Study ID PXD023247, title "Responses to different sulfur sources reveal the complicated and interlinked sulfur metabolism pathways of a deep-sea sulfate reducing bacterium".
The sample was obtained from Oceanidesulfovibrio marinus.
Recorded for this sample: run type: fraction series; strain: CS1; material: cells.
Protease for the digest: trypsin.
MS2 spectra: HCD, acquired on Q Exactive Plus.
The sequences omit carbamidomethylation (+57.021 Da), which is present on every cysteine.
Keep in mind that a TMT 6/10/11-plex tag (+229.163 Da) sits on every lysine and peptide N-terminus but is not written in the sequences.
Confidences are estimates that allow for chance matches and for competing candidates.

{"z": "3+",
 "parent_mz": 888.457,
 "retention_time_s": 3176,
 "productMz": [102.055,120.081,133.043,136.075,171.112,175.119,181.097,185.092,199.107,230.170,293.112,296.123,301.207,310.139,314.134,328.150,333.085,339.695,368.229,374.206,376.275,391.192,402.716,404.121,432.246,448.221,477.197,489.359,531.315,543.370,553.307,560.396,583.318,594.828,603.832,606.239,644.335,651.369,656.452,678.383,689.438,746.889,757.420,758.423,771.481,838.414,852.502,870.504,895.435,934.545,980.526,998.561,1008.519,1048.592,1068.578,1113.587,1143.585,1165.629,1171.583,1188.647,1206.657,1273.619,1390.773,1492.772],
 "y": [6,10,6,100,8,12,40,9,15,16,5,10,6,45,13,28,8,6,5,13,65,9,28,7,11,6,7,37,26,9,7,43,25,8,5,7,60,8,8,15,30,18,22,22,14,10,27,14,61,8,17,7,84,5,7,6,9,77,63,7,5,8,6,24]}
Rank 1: AMVFCGLYPTEPSEYEALK
Confidence: 0.99
Next best: nothing close
Modifications: only the fixed ones | Formula: C116[13C]8H189N23[15N]2O35S2 | Theoretical neutral mass: 2662.3428 Da | Explained intensity: 77% | Backbone bonds with an ion: 15 of 18 | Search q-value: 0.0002 | Source protein: Elongation factor 4 (lepA, A0A6P1ZBW1) | Residues: 296-314 | Observed mass: 2662.349 Da
Peak identities:
ion	m/z
immonium E	102.06
immonium F	120.08
immonium C(cam)	133.04
immonium Y	136.08
int(GL)	171.11
int(PT-H2O)	181.10
int(PS)	185.09
int(PT)	199.11
tag ion	230.17
int(EY)	293.11
int(EPS-H2O)	296.12
b1	301.21
int(PTE-H2O)	310.14
int(EPS)	314.13
int(PTE)	328.15
int(LYP)	374.21
y1	376.28
b2	432.25
int(PSEY)	477.20
y2	489.36
b3	531.32
y3-NH3	543.37
y3	560.40
y8²⁺	583.32
int(PSEYE)	606.24
b4	678.38
y4	689.44
y11²⁺	746.89
b5	838.41
y5	852.50
b6	895.44
a7	980.53
b7	1008.52
y7	1068.58
a8	1143.59
y8	1165.63
b8	1171.58
y11	1492.77